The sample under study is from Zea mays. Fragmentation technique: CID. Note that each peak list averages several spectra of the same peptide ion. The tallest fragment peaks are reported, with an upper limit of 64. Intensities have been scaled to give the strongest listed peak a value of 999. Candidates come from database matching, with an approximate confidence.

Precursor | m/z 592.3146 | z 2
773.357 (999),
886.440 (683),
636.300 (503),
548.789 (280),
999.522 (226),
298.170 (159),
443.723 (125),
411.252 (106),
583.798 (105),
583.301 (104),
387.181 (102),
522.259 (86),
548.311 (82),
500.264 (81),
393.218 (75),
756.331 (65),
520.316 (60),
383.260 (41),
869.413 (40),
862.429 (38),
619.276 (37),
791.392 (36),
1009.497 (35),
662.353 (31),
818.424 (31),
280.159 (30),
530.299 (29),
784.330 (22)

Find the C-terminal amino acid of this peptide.
R = arginine.

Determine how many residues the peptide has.
Peptide length = 10 residues.

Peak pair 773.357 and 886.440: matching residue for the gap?
The interval measures 113.083 and matches leucine or isoleucine (L/I), residue mass 113.084.

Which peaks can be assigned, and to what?
y(3)+ +AFR (393.218); y(4)+ +E (522.259); y(5)+ +N (636.300); y(6)+ +H (773.357); y(6)++ (387.181); y(7)+ +L (886.440); y(7)++ (443.723); y(8)+ +I (999.522); y(8)++ (500.264); y(9)++ +P (548.789); b(3)+ +SPI (298.170); b(4)+ +L (411.252); b(5)+ +H (548.311); b(6)+ +N (662.353); b(7)+ +E (791.392); b(8)+ +A (862.429); b(9)+ +F (1009.497); y(5)-NH3+ (619.276); y(6)-NH3+ (756.331); y(7)-NH3+ (869.413); b(3)-H2O+ (280.159); b(5)-H2O+ (530.299); a(4)+ (383.260); a(5)+ (520.316); precursor-H2O++ (583.301); precursor-NH3++ (583.798)

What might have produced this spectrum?
SPILHNEAFR (prob. 99%)

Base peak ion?
The peak at m/z 773.357 is assigned to y(6)+, which represents the last 6 residues (HNEAFR), charge 1+.